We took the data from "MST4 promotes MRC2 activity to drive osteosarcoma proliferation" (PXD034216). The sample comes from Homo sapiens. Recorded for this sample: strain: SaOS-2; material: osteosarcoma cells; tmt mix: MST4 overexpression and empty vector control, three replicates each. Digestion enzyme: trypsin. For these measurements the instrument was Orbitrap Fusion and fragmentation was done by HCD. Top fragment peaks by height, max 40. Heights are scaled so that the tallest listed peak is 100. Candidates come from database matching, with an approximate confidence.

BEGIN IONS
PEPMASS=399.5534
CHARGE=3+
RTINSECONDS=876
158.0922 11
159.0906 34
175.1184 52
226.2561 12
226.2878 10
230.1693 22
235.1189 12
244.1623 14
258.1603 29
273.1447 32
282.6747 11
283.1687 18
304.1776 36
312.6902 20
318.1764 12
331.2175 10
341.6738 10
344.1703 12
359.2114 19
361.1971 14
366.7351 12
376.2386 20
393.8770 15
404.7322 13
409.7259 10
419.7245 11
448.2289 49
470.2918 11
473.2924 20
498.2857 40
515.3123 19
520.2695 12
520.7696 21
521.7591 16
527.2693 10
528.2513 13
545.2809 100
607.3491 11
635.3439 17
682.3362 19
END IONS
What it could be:
1) [TMT6plex]-ERHPSWR (prob. 0.99)
Modifications: a TMT 6/10/11-plex tag on the N-terminus
Elemental formula: C50[13C]4H82N17[15N]O13
Monoisotopic mass: 1195.6413 Da
Mass error: -2.5 ppm
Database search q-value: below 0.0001
Residues whose order the peaks leave open: none
Ion assignments:
175.1184: y1
361.1971: y2
448.2289: y3
545.2809: y4
273.1447: y4++
682.3362: y5
341.6738: y5++
419.7245: y6++
359.2114: b1
515.3123: b2
258.1603: b2++
158.0922: y1-NH3
344.1703: y2-NH3
527.2693: y4-H2O
528.2513: y4-NH3
498.2857: b2-NH3
635.3439: b3-NH3
318.1764: b3-NH3++
409.7259: b5-H2O++
331.2175: a1
393.8770: p-NH3+++
235.1189: internal HP
159.0906: Imm-W
230.1693: tag ion